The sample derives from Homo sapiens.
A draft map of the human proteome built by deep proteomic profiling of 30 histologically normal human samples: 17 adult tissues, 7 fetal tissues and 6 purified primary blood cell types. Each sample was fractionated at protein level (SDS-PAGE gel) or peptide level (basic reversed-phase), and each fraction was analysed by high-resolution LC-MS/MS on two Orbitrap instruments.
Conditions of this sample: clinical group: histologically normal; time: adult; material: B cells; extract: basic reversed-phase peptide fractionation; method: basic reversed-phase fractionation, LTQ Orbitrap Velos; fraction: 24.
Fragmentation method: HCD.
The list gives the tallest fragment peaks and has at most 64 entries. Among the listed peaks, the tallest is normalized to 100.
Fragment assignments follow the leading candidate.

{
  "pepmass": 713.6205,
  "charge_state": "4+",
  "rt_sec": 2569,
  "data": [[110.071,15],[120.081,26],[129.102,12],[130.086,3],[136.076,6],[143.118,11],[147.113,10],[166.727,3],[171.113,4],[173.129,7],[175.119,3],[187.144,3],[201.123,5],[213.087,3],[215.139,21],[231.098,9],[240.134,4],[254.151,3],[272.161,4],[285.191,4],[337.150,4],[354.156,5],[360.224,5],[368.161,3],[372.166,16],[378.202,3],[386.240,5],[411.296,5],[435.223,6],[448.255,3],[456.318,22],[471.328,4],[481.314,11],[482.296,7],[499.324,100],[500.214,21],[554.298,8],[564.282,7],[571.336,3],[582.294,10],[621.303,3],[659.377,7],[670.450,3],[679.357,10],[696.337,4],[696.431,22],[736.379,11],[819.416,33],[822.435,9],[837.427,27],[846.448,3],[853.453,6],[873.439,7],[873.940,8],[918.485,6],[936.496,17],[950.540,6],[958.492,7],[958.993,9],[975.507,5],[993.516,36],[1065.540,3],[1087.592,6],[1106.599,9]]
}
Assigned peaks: y1 +K = 147.11, y3 +NV = 360.22, y6 +GIE = 659.38, y7 +Y = 822.44, y8 +K = 950.54, y9 +H = 1087.59, y15++ = 873.44, y17++ +GL = 958.49, b3 +FSH = 372.17, b6 +PPI = 679.36, b7 +G = 736.38, b8 +T = 837.43, b9 +V = 936.50, b10 +G = 993.52, b11 +L = 1106.60, y1-H2O = 129.10, y1-NH3 = 130.09, b3-H2O = 354.16, b8-H2O = 819.42, b9-H2O = 918.49, b10-H2O = 975.51, b17-H2O++ = 873.94, int. IG-CO = 143.12, int. IG = 171.11, int. TV-CO = 173.13, int. LT-CO = 187.14, int. TV = 201.12, int. TE-H2O = 213.09, int. LT = 215.14, int. TE = 231.10, int. IGT-H2O = 254.15, int. IGT = 272.16, Imm-H = 110.07, Imm-F = 120.08, Imm-Y = 136.08, y17++ M+1 = 958.99
First choice: FSHPPIGTVGLTEDEAIHKYGIENVK, 99%
Modified residues: none
Formula: C129H199N33O40
Protein match: Glutathione reductase, mitochondrial (GSR, P00390)